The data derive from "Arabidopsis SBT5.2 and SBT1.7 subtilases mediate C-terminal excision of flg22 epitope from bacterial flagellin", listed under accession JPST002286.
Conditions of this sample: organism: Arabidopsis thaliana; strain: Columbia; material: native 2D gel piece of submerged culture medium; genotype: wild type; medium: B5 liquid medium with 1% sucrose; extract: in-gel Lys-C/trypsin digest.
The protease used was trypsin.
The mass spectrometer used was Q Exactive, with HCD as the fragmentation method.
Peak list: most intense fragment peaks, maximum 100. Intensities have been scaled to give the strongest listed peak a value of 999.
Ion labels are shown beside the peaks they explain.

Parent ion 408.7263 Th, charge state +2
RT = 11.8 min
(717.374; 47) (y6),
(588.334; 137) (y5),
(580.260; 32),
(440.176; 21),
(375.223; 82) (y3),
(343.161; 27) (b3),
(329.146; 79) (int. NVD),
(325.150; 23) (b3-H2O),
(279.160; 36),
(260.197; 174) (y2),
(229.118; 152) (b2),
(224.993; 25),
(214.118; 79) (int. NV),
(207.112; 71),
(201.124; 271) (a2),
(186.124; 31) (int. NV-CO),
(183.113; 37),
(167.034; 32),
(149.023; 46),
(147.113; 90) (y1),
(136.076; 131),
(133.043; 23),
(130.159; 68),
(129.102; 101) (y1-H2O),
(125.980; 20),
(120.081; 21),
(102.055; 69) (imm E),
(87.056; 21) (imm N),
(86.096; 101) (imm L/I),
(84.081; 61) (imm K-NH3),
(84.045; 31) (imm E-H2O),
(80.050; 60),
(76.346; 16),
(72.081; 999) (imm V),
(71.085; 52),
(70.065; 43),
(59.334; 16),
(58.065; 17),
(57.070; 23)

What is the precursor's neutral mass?
Evaluating 2 × (m/z − 1.00728) gives 815.438 Da.

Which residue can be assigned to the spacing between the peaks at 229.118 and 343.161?
A difference of 114.043 is observed; it matches asparagine (N), residue mass 114.043.

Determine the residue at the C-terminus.
Lysine, K.

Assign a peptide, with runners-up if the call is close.
1. VENVDLK: 0.99

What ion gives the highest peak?
m/z 72.081 is assigned as imm V, that is, the immonium ion of valine.